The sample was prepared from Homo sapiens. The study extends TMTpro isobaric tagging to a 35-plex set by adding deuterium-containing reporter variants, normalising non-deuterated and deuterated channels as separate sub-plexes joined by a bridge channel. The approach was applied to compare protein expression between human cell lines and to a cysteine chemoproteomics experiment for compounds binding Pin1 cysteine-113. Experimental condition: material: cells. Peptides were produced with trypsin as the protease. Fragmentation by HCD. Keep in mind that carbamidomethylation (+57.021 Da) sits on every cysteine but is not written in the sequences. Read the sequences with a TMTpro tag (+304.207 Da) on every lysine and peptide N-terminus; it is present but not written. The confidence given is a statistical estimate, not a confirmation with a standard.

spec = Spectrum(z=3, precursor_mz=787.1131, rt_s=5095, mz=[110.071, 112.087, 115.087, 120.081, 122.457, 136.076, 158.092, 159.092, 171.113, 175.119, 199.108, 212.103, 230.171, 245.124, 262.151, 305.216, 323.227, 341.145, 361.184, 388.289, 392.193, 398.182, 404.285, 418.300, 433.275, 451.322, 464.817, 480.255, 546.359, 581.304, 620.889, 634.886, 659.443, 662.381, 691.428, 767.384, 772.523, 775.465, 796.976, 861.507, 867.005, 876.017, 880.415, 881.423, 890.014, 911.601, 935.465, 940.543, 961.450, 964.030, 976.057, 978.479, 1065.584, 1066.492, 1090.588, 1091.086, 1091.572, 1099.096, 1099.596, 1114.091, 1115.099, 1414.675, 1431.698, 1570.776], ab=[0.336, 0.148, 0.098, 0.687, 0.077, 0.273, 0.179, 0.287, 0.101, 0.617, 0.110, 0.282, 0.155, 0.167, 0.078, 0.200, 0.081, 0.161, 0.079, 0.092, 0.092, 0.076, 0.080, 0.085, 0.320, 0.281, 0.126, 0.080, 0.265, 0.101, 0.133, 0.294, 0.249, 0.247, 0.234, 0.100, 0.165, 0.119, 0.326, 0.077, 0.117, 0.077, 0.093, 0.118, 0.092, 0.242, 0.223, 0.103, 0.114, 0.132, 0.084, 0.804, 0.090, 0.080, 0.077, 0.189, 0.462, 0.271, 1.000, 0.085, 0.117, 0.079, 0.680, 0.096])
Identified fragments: 175.119 [y1]; 262.151 [y2]; 480.255 [y4]; 581.304 [y5]; 767.384 [y6]; 881.423 [y7]; 978.479 [y8]; 1091.572 [y9]; 1431.698 [y12]; 964.030 [y16²⁺]; 433.275 [b1]; 546.359 [b2]; 659.443 [b3]; 772.523 [b4]; 464.817 [b5²⁺]; 634.886 [b8²⁺]; 691.428 [b9²⁺]; 796.976 [b11²⁺]; 890.014 [b12²⁺]; 940.543 [b13²⁺]; 976.057 [b14²⁺]; 158.092 [y1-NH3]; 245.124 [y2-NH3]; 392.193 [y3-NH3]; 961.450 [y8-NH3]; 1414.675 [y12-NH3]; 1570.776 [y13-NH3]; 911.601 [b5-NH3]; 212.103 [internal-PN]; 341.145 [internal-PNE]; 398.182 [internal-PNW]; 112.087 [Imm-R-NH3]; 120.081 [Imm-F]; 159.092 [Imm-W]; 305.216 [tag ion]
Rank 1: QILLRPNEIPNWTAFSR
Probability correct: 0.99
Next best: nothing close
Mass error: +1.8 ppm; Backbone bonds with an ion: 14 of 16; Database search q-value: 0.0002; Protein match: Very large A-kinase anchor protein (CRYBG3, Q68DQ2); Measured neutral mass: 2358.317 Da; Stretches of unproven order: P6-E8